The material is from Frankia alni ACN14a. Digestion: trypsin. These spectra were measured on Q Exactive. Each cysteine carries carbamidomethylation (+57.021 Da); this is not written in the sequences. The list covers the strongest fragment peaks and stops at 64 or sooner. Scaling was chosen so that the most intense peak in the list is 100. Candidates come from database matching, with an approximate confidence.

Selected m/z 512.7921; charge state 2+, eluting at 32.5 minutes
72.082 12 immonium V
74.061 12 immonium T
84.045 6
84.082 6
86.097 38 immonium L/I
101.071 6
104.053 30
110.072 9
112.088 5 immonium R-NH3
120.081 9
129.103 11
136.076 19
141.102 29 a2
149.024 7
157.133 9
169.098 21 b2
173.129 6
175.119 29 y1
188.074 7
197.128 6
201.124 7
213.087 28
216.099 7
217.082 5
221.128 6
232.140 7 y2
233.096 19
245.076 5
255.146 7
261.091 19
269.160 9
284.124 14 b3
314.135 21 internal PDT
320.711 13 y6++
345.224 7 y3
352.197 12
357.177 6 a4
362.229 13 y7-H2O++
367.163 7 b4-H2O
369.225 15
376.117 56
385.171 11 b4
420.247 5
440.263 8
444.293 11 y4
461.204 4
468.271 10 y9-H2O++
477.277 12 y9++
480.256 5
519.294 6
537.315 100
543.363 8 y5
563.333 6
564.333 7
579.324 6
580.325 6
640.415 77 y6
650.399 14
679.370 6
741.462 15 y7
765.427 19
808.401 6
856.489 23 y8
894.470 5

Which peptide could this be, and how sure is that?
APDTPVVIGR (prob. 99%)

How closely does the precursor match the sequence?
Taking 512.7929 as the calculated m/z, the error equals -1.6 ppm.

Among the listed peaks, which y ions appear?
y1, y2, y3, y4, y5, y6, y7, y8 and y9.

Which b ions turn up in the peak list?
b2, b3 and b4.